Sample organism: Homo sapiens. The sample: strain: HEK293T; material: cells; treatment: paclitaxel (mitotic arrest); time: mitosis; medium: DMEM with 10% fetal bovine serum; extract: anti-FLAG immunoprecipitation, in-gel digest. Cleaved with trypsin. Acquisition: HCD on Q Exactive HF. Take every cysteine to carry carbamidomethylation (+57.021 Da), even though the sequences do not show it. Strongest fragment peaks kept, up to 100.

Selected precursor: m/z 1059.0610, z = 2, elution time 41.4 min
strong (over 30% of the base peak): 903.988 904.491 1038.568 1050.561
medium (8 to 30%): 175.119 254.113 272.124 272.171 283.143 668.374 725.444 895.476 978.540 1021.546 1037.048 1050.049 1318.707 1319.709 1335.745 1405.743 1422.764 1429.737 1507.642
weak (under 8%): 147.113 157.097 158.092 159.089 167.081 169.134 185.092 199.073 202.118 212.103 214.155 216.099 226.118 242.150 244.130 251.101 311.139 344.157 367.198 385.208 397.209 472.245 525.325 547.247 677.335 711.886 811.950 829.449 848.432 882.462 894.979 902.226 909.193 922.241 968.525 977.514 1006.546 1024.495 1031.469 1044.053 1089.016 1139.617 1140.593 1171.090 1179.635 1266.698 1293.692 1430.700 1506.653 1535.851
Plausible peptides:
#1 YFPSSLSPVTPSESLPRPR | 0.99
Share of listed intensity explained: 68%
Bonds covered: 12 of 18
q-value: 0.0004
Protein's organism: Homo sapiens
Order not fixed by the main ion series: P3-S4, P8-V9, P11-E13, S14-L15, P16-R17
Marked peaks:
175.119  y_1
272.171  y_2
525.325  y_4
725.444  y_6
1038.568  y_9
1139.617  y_10
1335.745  y_12
668.374  y_12++
1422.764  y_13
711.886  y_13++
1535.851  y_14
811.950  y_15++
903.988  y_17++
977.514  y_18++
311.139  b_2
158.092  y_1-NH3
1021.546  y_9-NH3
1318.707  y_12-NH3
1405.743  y_13-NH3
894.979  y_17-H2O++
895.476  y_17-NH3++
968.525  y_18-H2O++
677.335  b_6-H2O
283.143  a_2
1050.049  parent-H2O++
157.097  int. PS-CO
167.081  int. PS-H2O
185.092  int. PS
254.113  int. PSS-H2O
272.124  int. PSS
385.208  int. PSSL
904.491  y_17++ iso1
1319.709  y_12-NH3 iso1